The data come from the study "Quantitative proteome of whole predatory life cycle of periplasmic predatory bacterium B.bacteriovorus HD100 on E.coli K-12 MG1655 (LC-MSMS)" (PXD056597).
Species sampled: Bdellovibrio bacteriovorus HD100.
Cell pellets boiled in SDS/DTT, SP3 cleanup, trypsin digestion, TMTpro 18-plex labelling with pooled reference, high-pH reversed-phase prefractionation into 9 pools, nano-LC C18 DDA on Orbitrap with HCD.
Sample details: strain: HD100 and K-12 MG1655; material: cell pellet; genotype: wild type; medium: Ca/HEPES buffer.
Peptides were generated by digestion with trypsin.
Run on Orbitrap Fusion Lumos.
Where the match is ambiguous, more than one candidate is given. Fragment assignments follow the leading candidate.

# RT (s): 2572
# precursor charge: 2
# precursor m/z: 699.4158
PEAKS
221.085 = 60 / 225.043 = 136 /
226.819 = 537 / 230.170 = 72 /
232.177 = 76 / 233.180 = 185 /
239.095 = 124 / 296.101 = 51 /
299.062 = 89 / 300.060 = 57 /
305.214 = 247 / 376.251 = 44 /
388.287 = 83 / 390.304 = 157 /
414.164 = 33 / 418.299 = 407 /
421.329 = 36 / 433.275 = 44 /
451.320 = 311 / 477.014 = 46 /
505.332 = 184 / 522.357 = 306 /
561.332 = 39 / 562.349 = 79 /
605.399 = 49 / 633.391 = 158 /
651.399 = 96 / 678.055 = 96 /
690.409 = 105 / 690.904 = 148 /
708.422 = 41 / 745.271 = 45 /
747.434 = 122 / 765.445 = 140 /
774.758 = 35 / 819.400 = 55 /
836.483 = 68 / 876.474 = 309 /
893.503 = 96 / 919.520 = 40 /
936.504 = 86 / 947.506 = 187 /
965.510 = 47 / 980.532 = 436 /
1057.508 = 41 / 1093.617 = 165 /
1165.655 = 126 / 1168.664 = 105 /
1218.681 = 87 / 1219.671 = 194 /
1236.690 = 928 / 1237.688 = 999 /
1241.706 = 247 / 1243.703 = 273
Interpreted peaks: 451.32 (y1), 522.36 (y2), 651.40 (y3), 765.45 (y4), 836.48 (y5), 893.50 (y6), 980.53 (y7), 418.30 (b1), 505.33 (b2), 562.35 (b3), 633.39 (b4), 747.43 (b5), 876.47 (b6), 947.51 (b7), 390.30 (a1), 605.40 (a4), 919.52 (a7), 690.41 (precursor-H2O^2), 690.90 (precursor-NH3^2), 305.21 (whole tag)
Likeliest peptide: [TMTpro]-ISGANEAK[TMTpro] - confident
Formula: C48[13C]14H106N12[15N]4O19
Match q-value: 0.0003
Protein: Putative cell surface protein (Bd2400, Q6MKJ0)
Species: Bdellovibrio bacteriovorus
Order not shown by the fragments: none